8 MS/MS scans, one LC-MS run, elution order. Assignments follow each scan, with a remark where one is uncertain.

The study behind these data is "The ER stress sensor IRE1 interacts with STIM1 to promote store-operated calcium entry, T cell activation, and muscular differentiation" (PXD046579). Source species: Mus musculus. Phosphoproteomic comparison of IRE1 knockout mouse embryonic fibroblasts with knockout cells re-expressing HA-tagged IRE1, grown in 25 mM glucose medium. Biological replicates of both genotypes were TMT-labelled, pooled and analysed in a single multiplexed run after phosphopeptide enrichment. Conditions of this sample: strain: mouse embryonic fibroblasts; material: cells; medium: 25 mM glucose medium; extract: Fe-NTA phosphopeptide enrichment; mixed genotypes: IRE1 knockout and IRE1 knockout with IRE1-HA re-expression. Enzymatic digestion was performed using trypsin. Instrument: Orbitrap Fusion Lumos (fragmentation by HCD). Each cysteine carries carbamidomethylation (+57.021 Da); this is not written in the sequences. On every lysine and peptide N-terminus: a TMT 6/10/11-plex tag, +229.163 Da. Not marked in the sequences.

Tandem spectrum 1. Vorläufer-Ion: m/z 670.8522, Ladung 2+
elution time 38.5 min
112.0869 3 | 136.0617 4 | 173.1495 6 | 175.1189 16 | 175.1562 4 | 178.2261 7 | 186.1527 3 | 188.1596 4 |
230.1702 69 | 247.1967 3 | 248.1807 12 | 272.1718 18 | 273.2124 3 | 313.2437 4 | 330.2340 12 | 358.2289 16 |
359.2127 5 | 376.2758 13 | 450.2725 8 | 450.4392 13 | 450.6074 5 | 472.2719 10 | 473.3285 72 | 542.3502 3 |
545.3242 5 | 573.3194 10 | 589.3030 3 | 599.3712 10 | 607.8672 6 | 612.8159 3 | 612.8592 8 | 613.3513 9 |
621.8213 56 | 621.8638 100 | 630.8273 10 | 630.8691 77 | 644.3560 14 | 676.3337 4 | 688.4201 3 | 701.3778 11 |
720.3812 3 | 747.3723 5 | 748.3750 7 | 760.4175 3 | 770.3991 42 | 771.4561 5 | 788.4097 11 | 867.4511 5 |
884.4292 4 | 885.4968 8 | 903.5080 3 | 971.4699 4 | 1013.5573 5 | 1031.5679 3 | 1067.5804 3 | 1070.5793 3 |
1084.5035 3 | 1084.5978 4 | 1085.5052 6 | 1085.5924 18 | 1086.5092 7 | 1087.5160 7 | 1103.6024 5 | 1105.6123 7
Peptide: QNTAGS[Phospho]PK 99%
Calculated mass: 1339.6903 Da; Intensity explained: 50%; Organism: Mus musculus; Observed mass: 1339.690 Da
Peaks accounted for:
112.0869 3 unassigned | 136.0617 4 unassigned | 173.1495 6 unassigned | 175.1189 16 unassigned | 175.1562 4 unassigned | 178.2261 7 unassigned | 186.1527 3 unassigned | 188.1596 4 unassigned |
230.1702 69 whole tag | 247.1967 3 unassigned | 248.1807 12 unassigned | 272.1718 18 unassigned | 273.2124 3 unassigned | 313.2437 4 unassigned | 330.2340 12 a1 | 358.2289 16 b1 |
359.2127 5 unassigned | 376.2758 13 y1 | 450.2725 8 unassigned | 450.4392 13 unassigned | 450.6074 5 unassigned | 472.2719 10 b2 | 473.3285 72 y2 | 542.3502 3 y3-H3PO4 |
545.3242 5 a3 | 573.3194 10 b3 | 589.3030 3 unassigned | 599.3712 10 y4-H3PO4 | 607.8672 6 unassigned | 612.8159 3 unassigned | 612.8592 8 unassigned | 613.3513 9 unassigned |
621.8213 56 unassigned | 621.8638 100 precursor-H3PO4++ | 630.8273 10 unassigned | 630.8691 77 unassigned | 644.3560 14 b4 | 676.3337 4 unassigned | 688.4201 3 unassigned | 701.3778 11 b5 |
720.3812 3 unassigned | 747.3723 5 unassigned | 748.3750 7 unassigned | 760.4175 3 unassigned | 770.3991 42 b6-H3PO4 | 771.4561 5 y6-H3PO4 | 788.4097 11 unassigned | 867.4511 5 b7-H3PO4 |
884.4292 4 unassigned | 885.4968 8 y7-H3PO4 | 903.5080 3 unassigned | 971.4699 4 unassigned | 1013.5573 5 unassigned | 1031.5679 3 unassigned | 1067.5804 3 unassigned | 1070.5793 3 unassigned |
1084.5035 3 unassigned | 1084.5978 4 unassigned | 1085.5052 6 unassigned | 1085.5924 18 unassigned | 1086.5092 7 unassigned | 1087.5160 7 unassigned | 1103.6024 5 unassigned | 1105.6123 7 unassigned

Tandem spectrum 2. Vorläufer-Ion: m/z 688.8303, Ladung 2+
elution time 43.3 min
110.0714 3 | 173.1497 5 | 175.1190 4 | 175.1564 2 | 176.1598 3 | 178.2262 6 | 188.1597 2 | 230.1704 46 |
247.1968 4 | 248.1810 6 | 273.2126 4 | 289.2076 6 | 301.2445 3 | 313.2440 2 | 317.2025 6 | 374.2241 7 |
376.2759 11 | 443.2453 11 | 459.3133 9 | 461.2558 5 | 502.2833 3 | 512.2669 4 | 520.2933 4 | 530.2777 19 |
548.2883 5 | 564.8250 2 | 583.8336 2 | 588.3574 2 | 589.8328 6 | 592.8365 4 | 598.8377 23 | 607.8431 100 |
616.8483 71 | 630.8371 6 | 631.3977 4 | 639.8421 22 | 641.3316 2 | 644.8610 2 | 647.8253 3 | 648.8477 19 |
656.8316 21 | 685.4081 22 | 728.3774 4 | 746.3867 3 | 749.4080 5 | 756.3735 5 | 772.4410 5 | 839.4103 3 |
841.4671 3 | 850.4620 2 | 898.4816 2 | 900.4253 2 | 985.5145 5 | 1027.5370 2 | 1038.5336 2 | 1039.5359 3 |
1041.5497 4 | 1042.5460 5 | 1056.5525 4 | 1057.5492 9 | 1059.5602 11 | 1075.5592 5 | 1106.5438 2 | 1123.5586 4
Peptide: SGSS[Phospho]PEM[Oxidation]K 98%
Calculated mass: 1375.6460 Da; Intensity explained: 33%; Organism: Mus musculus; Observed mass: 1375.646 Da
Peaks accounted for:
110.0714 3 unassigned | 173.1497 5 unassigned | 175.1190 4 unassigned | 175.1564 2 unassigned | 176.1598 3 unassigned | 178.2262 6 unassigned | 188.1597 2 unassigned | 230.1704 46 whole tag |
247.1968 4 unassigned | 248.1810 6 unassigned | 273.2126 4 unassigned | 289.2076 6 a1 | 301.2445 3 unassigned | 313.2440 2 unassigned | 317.2025 6 b1 | 374.2241 7 b2 |
376.2759 11 y1 | 443.2453 11 b3-H2O | 459.3133 9 y2-CH4SO | 461.2558 5 b3 | 502.2833 3 unassigned | 512.2669 4 unassigned | 520.2933 4 unassigned | 530.2777 19 b4-H3PO4 |
548.2883 5 unassigned | 564.8250 2 unassigned | 583.8336 2 unassigned | 588.3574 2 y3-CH4SO | 589.8328 6 unassigned | 592.8365 4 unassigned | 598.8377 23 unassigned | 607.8431 100 unassigned |
616.8483 71 unassigned | 630.8371 6 unassigned | 631.3977 4 unassigned | 639.8421 22 precursor-H3PO4++ | 641.3316 2 unassigned | 644.8610 2 unassigned | 647.8253 3 unassigned | 648.8477 19 unassigned |
656.8316 21 precursor-CH4SO++ | 685.4081 22 y4-CH4SO | 728.3774 4 unassigned | 746.3867 3 unassigned | 749.4080 5 y4 | 756.3735 5 b6-H3PO4 | 772.4410 5 unassigned | 839.4103 3 unassigned |
841.4671 3 unassigned | 850.4620 2 unassigned | 898.4816 2 unassigned | 900.4253 2 unassigned | 985.5145 5 unassigned | 1027.5370 2 unassigned | 1038.5336 2 unassigned | 1039.5359 3 unassigned |
1041.5497 4 unassigned | 1042.5460 5 unassigned | 1056.5525 4 unassigned | 1057.5492 9 unassigned | 1059.5602 11 unassigned | 1075.5592 5 unassigned | 1106.5438 2 unassigned | 1123.5586 4 unassigned

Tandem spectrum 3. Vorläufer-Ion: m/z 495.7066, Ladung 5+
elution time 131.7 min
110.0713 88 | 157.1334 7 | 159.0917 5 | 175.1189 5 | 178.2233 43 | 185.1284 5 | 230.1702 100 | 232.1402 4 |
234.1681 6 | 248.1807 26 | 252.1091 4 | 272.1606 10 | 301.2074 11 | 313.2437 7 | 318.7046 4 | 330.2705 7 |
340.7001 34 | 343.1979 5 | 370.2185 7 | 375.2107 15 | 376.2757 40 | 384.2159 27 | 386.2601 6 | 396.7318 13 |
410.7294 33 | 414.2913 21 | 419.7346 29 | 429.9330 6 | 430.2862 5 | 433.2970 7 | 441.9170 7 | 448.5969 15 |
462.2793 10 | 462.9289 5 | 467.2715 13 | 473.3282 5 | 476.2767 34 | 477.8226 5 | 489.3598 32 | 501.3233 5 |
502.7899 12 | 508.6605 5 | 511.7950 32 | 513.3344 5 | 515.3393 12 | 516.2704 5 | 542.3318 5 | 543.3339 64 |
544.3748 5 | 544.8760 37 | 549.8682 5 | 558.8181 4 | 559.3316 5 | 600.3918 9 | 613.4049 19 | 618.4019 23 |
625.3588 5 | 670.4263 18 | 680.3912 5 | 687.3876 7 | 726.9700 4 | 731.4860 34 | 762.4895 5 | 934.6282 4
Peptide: ALEHSALAINHKLEIK 99%
Calculated mass: 2473.4989 Da; Intensity explained: 77%; Organism: Mus musculus; Observed mass: 2473.497 Da
Peaks accounted for:
110.0713 88 Imm-H | 157.1334 7 internal-AL-CO | 159.0917 5 unassigned | 175.1189 5 unassigned | 178.2233 43 unassigned | 185.1284 5 internal-AL | 230.1702 100 whole tag | 232.1402 4 unassigned |
234.1681 6 unassigned | 248.1807 26 unassigned | 252.1091 4 internal-NH | 272.1606 10 internal-SAL | 301.2074 11 b1 | 313.2437 7 unassigned | 318.7046 4 unassigned | 330.2705 7 unassigned |
340.7001 34 b4++ | 343.1979 5 internal-SALA | 370.2185 7 unassigned | 375.2107 15 b5-H2O++ | 376.2757 40 y1 | 384.2159 27 b5++ | 386.2601 6 unassigned | 396.7318 13 unassigned |
410.7294 33 b6-H2O++ | 414.2913 21 b2 | 419.7346 29 b6++ | 429.9330 6 unassigned | 430.2862 5 unassigned | 433.2970 7 unassigned | 441.9170 7 unassigned | 448.5969 15 unassigned |
462.2793 10 unassigned | 462.9289 5 b11+++ | 467.2715 13 b7-H2O++ | 473.3282 5 unassigned | 476.2767 34 b7++ | 477.8226 5 unassigned | 489.3598 32 y2 | 501.3233 5 unassigned |
502.7899 12 b8-H2O++ | 508.6605 5 y9+++ | 511.7950 32 b8++ | 513.3344 5 unassigned | 515.3393 12 a3 | 516.2704 5 unassigned | 542.3318 5 unassigned | 543.3339 64 b3 |
544.3748 5 unassigned | 544.8760 37 y5++ | 549.8682 5 unassigned | 558.8181 4 unassigned | 559.3316 5 b9-H2O++ | 600.3918 9 y3-H2O | 613.4049 19 y6++ | 618.4019 23 y3 |
625.3588 5 b10++ | 670.4263 18 y7++ | 680.3912 5 b4 | 687.3876 7 unassigned | 726.9700 4 y8++ | 731.4860 34 y4 | 762.4895 5 y9++ | 934.6282 4 unassigned

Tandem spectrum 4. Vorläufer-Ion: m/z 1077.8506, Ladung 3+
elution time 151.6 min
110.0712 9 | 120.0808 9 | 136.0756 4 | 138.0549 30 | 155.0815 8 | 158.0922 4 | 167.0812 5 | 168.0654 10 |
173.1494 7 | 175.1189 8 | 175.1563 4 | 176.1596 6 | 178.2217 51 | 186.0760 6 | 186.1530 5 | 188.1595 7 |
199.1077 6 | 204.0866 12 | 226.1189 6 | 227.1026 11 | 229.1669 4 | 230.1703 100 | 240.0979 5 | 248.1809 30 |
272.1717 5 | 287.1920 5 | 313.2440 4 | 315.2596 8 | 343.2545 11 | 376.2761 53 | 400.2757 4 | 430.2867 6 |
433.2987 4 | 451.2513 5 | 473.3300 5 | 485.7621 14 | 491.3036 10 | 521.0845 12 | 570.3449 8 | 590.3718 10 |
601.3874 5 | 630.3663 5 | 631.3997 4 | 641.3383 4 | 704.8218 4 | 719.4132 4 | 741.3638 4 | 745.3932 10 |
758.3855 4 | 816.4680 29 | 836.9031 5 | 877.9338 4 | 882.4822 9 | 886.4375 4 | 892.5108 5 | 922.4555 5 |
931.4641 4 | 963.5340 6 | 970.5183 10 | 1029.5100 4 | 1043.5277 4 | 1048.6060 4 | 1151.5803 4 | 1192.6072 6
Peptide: ISAEDRS[Phospho]PENTSSSVAVDNFPEVDK 98%
Calculated mass: 3230.5386 Da; Intensity explained: 48%; Organism: Mus musculus; Observed mass: 3230.530 Da
Peaks accounted for:
110.0712 9 unassigned | 120.0808 9 Imm-F | 136.0756 4 unassigned | 138.0549 30 unassigned | 155.0815 8 unassigned | 158.0922 4 unassigned | 167.0812 5 unassigned | 168.0654 10 unassigned |
173.1494 7 unassigned | 175.1189 8 unassigned | 175.1563 4 unassigned | 176.1596 6 unassigned | 178.2217 51 unassigned | 186.0760 6 unassigned | 186.1530 5 unassigned | 188.1595 7 unassigned |
199.1077 6 unassigned | 204.0866 12 unassigned | 226.1189 6 unassigned | 227.1026 11 unassigned | 229.1669 4 unassigned | 230.1703 100 whole tag | 240.0979 5 unassigned | 248.1809 30 unassigned |
272.1717 5 unassigned | 287.1920 5 unassigned | 313.2440 4 unassigned | 315.2596 8 a1 | 343.2545 11 b1 | 376.2761 53 y1 | 400.2757 4 unassigned | 430.2867 6 b2 |
433.2987 4 unassigned | 451.2513 5 b6++ | 473.3300 5 a3 | 485.7621 14 b7-H3PO4++ | 491.3036 10 y2 | 521.0845 12 unassigned | 570.3449 8 unassigned | 590.3718 10 y3 |
601.3874 5 unassigned | 630.3663 5 b4 | 631.3997 4 unassigned | 641.3383 4 unassigned | 704.8218 4 b10++ | 719.4132 4 y4 | 741.3638 4 unassigned | 745.3932 10 b5 |
758.3855 4 unassigned | 816.4680 29 y5 | 836.9031 5 b14-H3PO4++ | 877.9338 4 unassigned | 882.4822 9 unassigned | 886.4375 4 b15-H3PO4++ | 892.5108 5 unassigned | 922.4555 5 unassigned |
931.4641 4 unassigned | 963.5340 6 y6 | 970.5183 10 b7-H3PO4 | 1029.5100 4 unassigned | 1043.5277 4 unassigned | 1048.6060 4 unassigned | 1151.5803 4 unassigned | 1192.6072 6 y8

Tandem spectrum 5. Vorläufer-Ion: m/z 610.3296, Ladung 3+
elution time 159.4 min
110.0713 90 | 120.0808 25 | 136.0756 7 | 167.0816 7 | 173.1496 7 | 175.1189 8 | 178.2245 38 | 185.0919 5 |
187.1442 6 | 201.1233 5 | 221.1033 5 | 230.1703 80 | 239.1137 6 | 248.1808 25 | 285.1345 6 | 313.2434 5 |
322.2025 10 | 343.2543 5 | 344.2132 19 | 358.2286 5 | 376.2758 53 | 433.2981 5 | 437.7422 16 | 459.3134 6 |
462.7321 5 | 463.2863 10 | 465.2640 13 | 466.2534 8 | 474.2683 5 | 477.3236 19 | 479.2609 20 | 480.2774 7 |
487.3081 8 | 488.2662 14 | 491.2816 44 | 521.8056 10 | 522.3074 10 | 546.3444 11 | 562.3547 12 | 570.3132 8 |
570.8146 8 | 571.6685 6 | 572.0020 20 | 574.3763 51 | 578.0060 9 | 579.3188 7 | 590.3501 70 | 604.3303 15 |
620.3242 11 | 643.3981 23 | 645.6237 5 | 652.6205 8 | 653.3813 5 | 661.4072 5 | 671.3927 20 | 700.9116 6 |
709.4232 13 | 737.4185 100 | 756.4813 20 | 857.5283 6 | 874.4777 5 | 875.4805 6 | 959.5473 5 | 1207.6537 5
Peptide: NFVFHTLS[Phospho]PTK 98%
Calculated mass: 1827.9690 Da; Intensity explained: 71%; Organism: Mus musculus; Observed mass: 1827.967 Da
Peaks accounted for:
110.0713 90 Imm-H | 120.0808 25 Imm-F | 136.0756 7 unassigned | 167.0816 7 unassigned | 173.1496 7 unassigned | 175.1189 8 unassigned | 178.2245 38 unassigned | 185.0919 5 unassigned |
187.1442 6 unassigned | 201.1233 5 unassigned | 221.1033 5 internal-HT-H2O | 230.1703 80 whole tag | 239.1137 6 internal-HT | 248.1808 25 unassigned | 285.1345 6 internal-FH | 313.2434 5 unassigned |
322.2025 10 y4-H3PO4++ | 343.2543 5 unassigned | 344.2132 19 b1 | 358.2286 5 unassigned | 376.2758 53 y1 | 433.2981 5 unassigned | 437.7422 16 b5++ | 459.3134 6 y2-H2O |
462.7321 5 unassigned | 463.2863 10 a2 | 465.2640 13 unassigned | 466.2534 8 unassigned | 474.2683 5 unassigned | 477.3236 19 y2 | 479.2609 20 b6-H2O++ | 480.2774 7 unassigned |
487.3081 8 unassigned | 488.2662 14 b6++ | 491.2816 44 b2 | 521.8056 10 unassigned | 522.3074 10 unassigned | 546.3444 11 unassigned | 562.3547 12 a3 | 570.3132 8 unassigned |
570.8146 8 unassigned | 571.6685 6 unassigned | 572.0020 20 unassigned | 574.3763 51 y3 | 578.0060 9 unassigned | 579.3188 7 b8-H3PO4++ | 590.3501 70 b3 | 604.3303 15 precursor-H2O+++ |
620.3242 11 y8++ | 643.3981 23 y4-H3PO4 | 645.6237 5 unassigned | 652.6205 8 unassigned | 653.3813 5 unassigned | 661.4072 5 unassigned | 671.3927 20 unassigned | 700.9116 6 unassigned |
709.4232 13 a4 | 737.4185 100 b4 | 756.4813 20 y5-H3PO4 | 857.5283 6 y6-H3PO4 | 874.4777 5 b5 | 875.4805 6 b5 M+1 | 959.5473 5 unassigned | 1207.6537 5 unassigned

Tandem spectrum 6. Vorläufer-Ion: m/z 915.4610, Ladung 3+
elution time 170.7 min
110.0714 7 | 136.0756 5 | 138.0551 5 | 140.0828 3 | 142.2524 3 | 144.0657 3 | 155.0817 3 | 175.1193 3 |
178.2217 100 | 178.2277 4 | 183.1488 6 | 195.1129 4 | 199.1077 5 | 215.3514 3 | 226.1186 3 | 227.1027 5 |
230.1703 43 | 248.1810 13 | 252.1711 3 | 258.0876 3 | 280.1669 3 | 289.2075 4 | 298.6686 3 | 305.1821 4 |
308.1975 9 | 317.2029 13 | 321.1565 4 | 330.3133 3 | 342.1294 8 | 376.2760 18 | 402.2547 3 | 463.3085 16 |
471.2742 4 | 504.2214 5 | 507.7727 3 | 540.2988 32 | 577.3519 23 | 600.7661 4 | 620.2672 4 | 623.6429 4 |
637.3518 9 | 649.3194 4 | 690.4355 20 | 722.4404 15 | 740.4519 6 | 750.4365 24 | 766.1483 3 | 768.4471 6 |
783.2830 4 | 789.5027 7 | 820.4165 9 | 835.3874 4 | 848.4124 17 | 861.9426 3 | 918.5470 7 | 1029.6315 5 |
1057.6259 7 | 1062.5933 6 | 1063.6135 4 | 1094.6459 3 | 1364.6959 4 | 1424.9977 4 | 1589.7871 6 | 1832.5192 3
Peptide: SPGS[Phospho]PLPPLPEDGEGSEVINSK 99%
Calculated mass: 2743.3723 Da; Intensity explained: 51%; Organism: Mus musculus; Observed mass: 2743.361 Da
Peaks accounted for:
110.0714 7 unassigned | 136.0756 5 unassigned | 138.0551 5 unassigned | 140.0828 3 unassigned | 142.2524 3 unassigned | 144.0657 3 unassigned | 155.0817 3 unassigned | 175.1193 3 unassigned |
178.2217 100 unassigned | 178.2277 4 unassigned | 183.1488 6 unassigned | 195.1129 4 unassigned | 199.1077 5 unassigned | 215.3514 3 unassigned | 226.1186 3 unassigned | 227.1027 5 unassigned |
230.1703 43 whole tag | 248.1810 13 unassigned | 252.1711 3 unassigned | 258.0876 3 unassigned | 280.1669 3 unassigned | 289.2075 4 a1 | 298.6686 3 unassigned | 305.1821 4 unassigned |
308.1975 9 internal-PLP | 317.2029 13 b1 | 321.1565 4 unassigned | 330.3133 3 unassigned | 342.1294 8 internal-PED | 376.2760 18 y1 | 402.2547 3 unassigned | 463.3085 16 y2 |
471.2742 4 b3 | 504.2214 5 unassigned | 507.7727 3 unassigned | 540.2988 32 b4-H3PO4 | 577.3519 23 y3 | 600.7661 4 unassigned | 620.2672 4 b4-H2O | 623.6429 4 unassigned |
637.3518 9 b5-H3PO4 | 649.3194 4 internal-PPLPED | 690.4355 20 y4 | 722.4404 15 unassigned | 740.4519 6 unassigned | 750.4365 24 b6-H3PO4 | 766.1483 3 unassigned | 768.4471 6 unassigned |
783.2830 4 unassigned | 789.5027 7 y5 | 820.4165 9 a6 | 835.3874 4 unassigned | 848.4124 17 b6 | 861.9426 3 unassigned | 918.5470 7 y6 | 1029.6315 5 unassigned |
1057.6259 7 b9-H3PO4 | 1062.5933 6 y8 | 1063.6135 4 unassigned | 1094.6459 3 unassigned | 1364.6959 4 unassigned | 1424.9977 4 unassigned | 1589.7871 6 y13 | 1832.5192 3 unassigned

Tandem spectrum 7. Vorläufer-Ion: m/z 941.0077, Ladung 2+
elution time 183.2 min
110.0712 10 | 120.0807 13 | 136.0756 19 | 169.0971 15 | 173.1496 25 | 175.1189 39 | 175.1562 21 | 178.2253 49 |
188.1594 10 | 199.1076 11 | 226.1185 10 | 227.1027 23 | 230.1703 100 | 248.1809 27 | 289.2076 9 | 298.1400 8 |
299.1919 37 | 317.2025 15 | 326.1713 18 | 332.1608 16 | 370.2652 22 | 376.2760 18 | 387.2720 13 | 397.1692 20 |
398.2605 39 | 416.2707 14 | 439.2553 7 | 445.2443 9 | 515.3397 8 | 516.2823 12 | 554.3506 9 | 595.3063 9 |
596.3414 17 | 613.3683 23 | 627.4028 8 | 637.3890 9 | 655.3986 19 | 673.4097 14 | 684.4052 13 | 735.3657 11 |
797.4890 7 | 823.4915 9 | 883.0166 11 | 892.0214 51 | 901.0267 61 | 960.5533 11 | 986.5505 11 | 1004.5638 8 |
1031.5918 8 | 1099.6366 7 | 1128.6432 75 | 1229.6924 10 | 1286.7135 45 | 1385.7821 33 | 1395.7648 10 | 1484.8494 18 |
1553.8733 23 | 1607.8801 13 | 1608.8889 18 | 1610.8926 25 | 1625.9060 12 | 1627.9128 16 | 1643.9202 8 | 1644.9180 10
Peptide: S[Phospho]VVGTPAYLAPEVLR 99%
Calculated mass: 1880.0012 Da; Intensity explained: 58%; Observed mass: 1880.001 Da
Peaks accounted for:
110.0712 10 unassigned | 120.0807 13 unassigned | 136.0756 19 Imm-Y | 169.0971 15 internal-PA | 173.1496 25 unassigned | 175.1189 39 y1 | 175.1562 21 unassigned | 178.2253 49 unassigned |
188.1594 10 unassigned | 199.1076 11 internal-TP | 226.1185 10 unassigned | 227.1027 23 internal-PE | 230.1703 100 whole tag | 248.1809 27 unassigned | 289.2076 9 unassigned | 298.1400 8 internal-APE |
299.1919 37 unassigned | 317.2025 15 unassigned | 326.1713 18 internal-PEV | 332.1608 16 internal-PAY | 370.2652 22 unassigned | 376.2760 18 unassigned | 387.2720 13 y3 | 397.1692 20 b1 |
398.2605 39 b2-H3PO4 | 416.2707 14 unassigned | 439.2553 7 internal-PEVL | 445.2443 9 internal-PAYL | 515.3397 8 unassigned | 516.2823 12 internal-PAYLA | 554.3506 9 b4-H3PO4 | 595.3063 9 b3 |
596.3414 17 y5-NH3 | 613.3683 23 y5 | 627.4028 8 unassigned | 637.3890 9 unassigned | 655.3986 19 b5-H3PO4 | 673.4097 14 unassigned | 684.4052 13 y6 | 735.3657 11 b5-H2O |
797.4890 7 y7 | 823.4915 9 b7-H3PO4 | 883.0166 11 unassigned | 892.0214 51 precursor-H3PO4++ | 901.0267 61 unassigned | 960.5533 11 y8 | 986.5505 11 b8-H3PO4 | 1004.5638 8 unassigned |
1031.5918 8 y9 | 1099.6366 7 b9-H3PO4 | 1128.6432 75 y10 | 1229.6924 10 y11 | 1286.7135 45 y12 | 1385.7821 33 y13 | 1395.7648 10 unassigned | 1484.8494 18 y14 |
1553.8733 23 unassigned | 1607.8801 13 unassigned | 1608.8889 18 unassigned | 1610.8926 25 unassigned | 1625.9060 12 unassigned | 1627.9128 16 unassigned | 1643.9202 8 unassigned | 1644.9180 10 unassigned

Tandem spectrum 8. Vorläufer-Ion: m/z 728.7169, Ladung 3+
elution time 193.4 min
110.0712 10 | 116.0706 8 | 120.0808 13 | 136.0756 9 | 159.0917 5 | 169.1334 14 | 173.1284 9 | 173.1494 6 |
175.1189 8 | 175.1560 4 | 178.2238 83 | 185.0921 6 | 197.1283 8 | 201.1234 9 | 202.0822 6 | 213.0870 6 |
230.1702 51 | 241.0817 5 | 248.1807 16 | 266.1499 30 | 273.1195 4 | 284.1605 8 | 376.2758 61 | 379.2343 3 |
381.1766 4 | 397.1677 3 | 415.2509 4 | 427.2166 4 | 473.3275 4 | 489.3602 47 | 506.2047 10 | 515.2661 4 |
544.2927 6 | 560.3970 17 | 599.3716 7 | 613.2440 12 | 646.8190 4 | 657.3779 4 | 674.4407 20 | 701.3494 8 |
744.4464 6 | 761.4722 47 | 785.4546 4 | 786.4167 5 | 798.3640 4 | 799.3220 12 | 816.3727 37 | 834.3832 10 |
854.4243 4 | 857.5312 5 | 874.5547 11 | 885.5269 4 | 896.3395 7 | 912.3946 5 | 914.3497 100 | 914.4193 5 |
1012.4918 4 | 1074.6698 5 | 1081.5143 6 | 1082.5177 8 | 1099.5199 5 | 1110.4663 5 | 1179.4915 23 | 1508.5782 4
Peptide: S[Phospho]SEWDPVSLISNALK 60%; SS[Phospho]EWDPVSLISNALK 40%
The fragments leave the site open.
Organism: Mus musculus; Observed mass: 2183.129 Da
Peaks accounted for (top candidate):
110.0712 10 unassigned | 116.0706 8 unassigned | 120.0808 13 unassigned | 136.0756 9 unassigned | 159.0917 5 Imm-W | 169.1334 14 internal-PV-CO | 173.1284 9 internal-SL-CO | 173.1494 6 unassigned |
175.1189 8 unassigned | 175.1560 4 unassigned | 178.2238 83 unassigned | 185.0921 6 internal-DP-CO | 197.1283 8 internal-PV | 201.1234 9 internal-SL | 202.0822 6 internal-SN | 213.0870 6 internal-DP |
230.1702 51 whole tag | 241.0817 5 unassigned | 248.1807 16 unassigned | 266.1499 30 internal-PVS-H2O | 273.1195 4 internal-SNA | 284.1605 8 internal-PVS | 376.2758 61 y1 | 379.2343 3 unassigned |
381.1766 4 unassigned | 397.1677 3 b1 | 415.2509 4 unassigned | 427.2166 4 unassigned | 473.3275 4 unassigned | 489.3602 47 y2 | 506.2047 10 unassigned | 515.2661 4 b3-H3PO4 |
544.2927 6 unassigned | 560.3970 17 y3 | 599.3716 7 unassigned | 613.2440 12 b3 | 646.8190 4 unassigned | 657.3779 4 unassigned | 674.4407 20 y4 | 701.3494 8 b4-H3PO4 |
744.4464 6 y5-NH3 | 761.4722 47 y5 | 785.4546 4 unassigned | 786.4167 5 unassigned | 798.3640 4 unassigned | 799.3220 12 b4 | 816.3727 37 b5-H3PO4 | 834.3832 10 unassigned |
854.4243 4 unassigned | 857.5312 5 y6-NH3 | 874.5547 11 y6 | 885.5269 4 unassigned | 896.3395 7 b5-H2O | 912.3946 5 unassigned | 914.3497 100 b5 | 914.4193 5 unassigned |
1012.4918 4 b7-H3PO4 | 1074.6698 5 y8 | 1081.5143 6 unassigned | 1082.5177 8 unassigned | 1099.5199 5 b8-H3PO4 | 1110.4663 5 b7 | 1179.4915 23 b8-H2O | 1508.5782 4 unassigned